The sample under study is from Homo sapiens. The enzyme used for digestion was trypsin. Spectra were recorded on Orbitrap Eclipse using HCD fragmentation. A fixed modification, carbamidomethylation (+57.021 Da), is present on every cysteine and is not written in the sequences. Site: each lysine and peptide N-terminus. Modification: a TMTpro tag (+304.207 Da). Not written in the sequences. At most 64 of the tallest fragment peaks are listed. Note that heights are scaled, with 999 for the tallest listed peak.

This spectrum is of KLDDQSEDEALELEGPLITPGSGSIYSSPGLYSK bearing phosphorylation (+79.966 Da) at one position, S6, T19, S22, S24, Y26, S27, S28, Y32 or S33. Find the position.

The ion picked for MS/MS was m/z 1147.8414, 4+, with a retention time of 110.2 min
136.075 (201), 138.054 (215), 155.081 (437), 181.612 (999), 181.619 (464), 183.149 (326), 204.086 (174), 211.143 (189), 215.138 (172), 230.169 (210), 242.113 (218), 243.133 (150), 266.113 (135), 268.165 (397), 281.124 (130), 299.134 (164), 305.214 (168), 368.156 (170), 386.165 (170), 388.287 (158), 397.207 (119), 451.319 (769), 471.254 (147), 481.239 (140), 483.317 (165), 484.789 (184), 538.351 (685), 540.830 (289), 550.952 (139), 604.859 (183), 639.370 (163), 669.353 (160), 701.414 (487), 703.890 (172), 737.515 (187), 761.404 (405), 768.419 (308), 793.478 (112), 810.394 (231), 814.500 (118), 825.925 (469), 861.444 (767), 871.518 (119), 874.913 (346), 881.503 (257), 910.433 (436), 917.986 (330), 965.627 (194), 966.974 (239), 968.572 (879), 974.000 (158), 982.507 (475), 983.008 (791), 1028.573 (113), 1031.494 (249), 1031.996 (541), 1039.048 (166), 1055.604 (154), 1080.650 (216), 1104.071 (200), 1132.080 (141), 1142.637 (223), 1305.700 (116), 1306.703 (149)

The modification is on S6: KLDDQS[+79.9663]EDEALELEGPLITPGSGSIYSSPGLYSK. Agreement with b9++ at 874.913, b10++ at 910.433 and b12++ at 1031.494 is found for S6 but not for T19. S6 fits b9++ at 874.913, b10++ at 910.433 and b12++ at 1031.494; the alternative, S22, fails to. The observation of b9++ at 874.913, b10++ at 910.433 and b12++ at 1031.494 is consistent with S6 and inconsistent with S24.

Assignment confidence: 0.99
Matched peaks: 136.075: imm. Y, 155.081: int GP, 183.149: int PL-CO, 211.143: int PL, 215.138: int IT, 242.113: int PGS, 243.133: int LE, 268.165: int GPL, 299.134: int PGSG, 305.214: cleaved tag, 386.165: int PGSGS, 397.207: int LEGP, 451.319: y1, 483.317: b3++, 484.789: y6++, 538.351: y2, 540.830: b4++, 604.859: b5++, 639.370: b6-H3PO4++, 701.414: y3, 703.890: b7-H3PO4++, 737.515: b1, 761.404: b8-H3PO4++, 810.394: b8++, 814.500: y4, 825.925: b9-H3PO4++, 861.444: b10-H3PO4++, 871.518: y5, 874.913: b9++, 910.433: b10++, 917.986: b11-H3PO4++, 965.627: b3, 966.974: b11++, 968.572: y6, 982.507: b12-H3PO4++, 983.008: b12-H3PO4++ 13C, 1031.494: b12++, 1031.996: b12++ 13C, 1039.048: b13-H3PO4++, 1055.604: y7, 1080.650: b4, 1132.080: b15-H3PO4++, 1142.637: y8, 1305.700: y9, 1306.703: y9 13C